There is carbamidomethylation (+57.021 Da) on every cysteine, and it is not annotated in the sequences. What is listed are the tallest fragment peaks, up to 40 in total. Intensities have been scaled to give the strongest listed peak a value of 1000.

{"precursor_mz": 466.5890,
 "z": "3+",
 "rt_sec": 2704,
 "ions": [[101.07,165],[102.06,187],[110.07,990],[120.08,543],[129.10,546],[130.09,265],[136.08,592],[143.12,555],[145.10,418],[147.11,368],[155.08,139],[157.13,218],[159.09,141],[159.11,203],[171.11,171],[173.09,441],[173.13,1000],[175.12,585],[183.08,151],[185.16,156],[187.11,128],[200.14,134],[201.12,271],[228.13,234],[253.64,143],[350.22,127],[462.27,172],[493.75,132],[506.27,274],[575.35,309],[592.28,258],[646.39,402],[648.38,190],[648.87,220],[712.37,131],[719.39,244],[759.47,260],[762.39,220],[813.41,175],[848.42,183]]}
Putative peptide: SIVIHEAAAPYAR [fairly confident]
Precursor mass error: -0.8 ppm
Matched intensity: 38%
Bonds covered: 5 of 12
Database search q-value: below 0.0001
From protein: Superoxide dismutase copper/zinc binding domain-containing protein (PANT1444_LOCUS20194, A0A7S0NFT1)
Location: 36-48
Neutral mass: 1396.745 Da
Peak labels:
173.13	a2
110.07	imm. H
136.08	imm. Y
175.12	y1
506.27	y4
201.12	b2
719.39	y7
102.06	imm. E
848.42	y8
253.64	y4 2+
350.22	int VIH

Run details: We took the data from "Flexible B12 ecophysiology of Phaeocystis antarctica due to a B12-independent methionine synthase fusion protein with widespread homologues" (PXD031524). The origin of the sample is Phaeocystis antarctica. Digestion was done with trypsin. Recorded on Q Exactive.